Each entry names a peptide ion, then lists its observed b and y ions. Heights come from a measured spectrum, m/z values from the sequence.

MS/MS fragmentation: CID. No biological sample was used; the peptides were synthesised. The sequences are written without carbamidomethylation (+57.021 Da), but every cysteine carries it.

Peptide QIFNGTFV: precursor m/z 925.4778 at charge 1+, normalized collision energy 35
366.202 2 (y3)
389.218 7 (b3)
423.224 2 (y4)
503.261 17 (b4)
537.267 31 (y5)
560.283 8 (b5)
661.330 61 (b6)
684.335 100 (y6)
797.419 2 (y7)
808.399 98 (b7)

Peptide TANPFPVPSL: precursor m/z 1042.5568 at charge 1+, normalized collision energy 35
316.187 17 (y3)
512.308 48 (y5)
531.256 6 (b5)
628.309 1 (b6)
659.376 5 (y6)
727.377 100 (b7)
756.429 72 (y7)
824.430 2 (b8)
870.472 39 (y8)
911.462 20 (b9)

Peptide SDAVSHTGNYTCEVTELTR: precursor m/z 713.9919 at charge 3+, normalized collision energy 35
274.103 3 (b3)
276.167 13 (y2)
359.708 1 (y6++)
373.172 3 (b4)
389.251 19 (y3)
504.245 23 (y8++)
516.723 10 (b10++)
518.293 32 (y4)
554.769 14 (y9++)
567.247 26 (b11++)
597.263 5 (b6)
619.341 100 (y5)
636.300 8 (y10++)
647.262 19 (b12++)
693.322 8 (y11++)
698.310 6 (b7)
718.409 13 (y6)
755.332 2 (b8)
761.317 68 (b14++)
772.357 4 (y13++)
811.841 27 (b15++)
840.886 4 (y14++)
847.452 36 (y7)
869.375 11 (b9)
876.362 24 (b16++)
884.402 21 (y15++)
932.905 38 (b17++)
933.936 16 (y16++)
969.455 18 (y17++)
983.428 26 (b18++)
1007.483 37 (y8)
1032.438 16 (b10)
1108.530 10 (y9)
1133.486 13 (b11)
1293.516 2 (b12)
1422.559 2 (b13)

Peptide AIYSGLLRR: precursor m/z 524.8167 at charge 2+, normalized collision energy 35
175.119 49 (y1)
185.128 16 (b2)
279.198 2 (y4++)
307.708 12 (y5++)
331.220 5 (y2)
348.192 9 (b3)
351.224 20 (y6++)
432.756 100 (y7++)
435.224 6 (b4)
437.761 1 (b8++)
444.304 11 (y3)
489.298 18 (y8++)
492.245 10 (b5)
557.388 5 (y4)
605.329 7 (b6)
614.410 17 (y5)
701.442 25 (y6)
718.413 3 (b7)
864.505 20 (y7)
874.515 77 (b8)

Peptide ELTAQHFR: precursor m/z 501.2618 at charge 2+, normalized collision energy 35
175.119 17 (y1)
243.134 11 (b2)
294.156 7 (y4++)
322.187 41 (y2)
329.675 12 (y5++)
344.182 8 (b3)
380.198 100 (y6++)
414.206 4 (b7++)
415.219 8 (b4)
436.741 41 (y7++)
459.246 71 (y3)
543.277 5 (b5)
587.305 53 (y4)
658.342 47 (y5)
680.336 12 (b6)
759.390 71 (y6)
827.405 17 (b7)
872.474 8 (y7)

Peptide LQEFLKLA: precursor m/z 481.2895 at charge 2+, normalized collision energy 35
203.139 14 (y2)
242.150 51 (b2)
331.234 17 (y3)
371.193 15 (b3)
380.224 7 (b6++)
424.747 7 (y7++)
436.766 41 (b7++)
444.318 7 (y4)
518.261 7 (b4)
591.386 20 (y5)
631.345 22 (b5)
720.429 100 (y6)
759.440 24 (b6)
848.488 2 (y7)
872.524 8 (b7)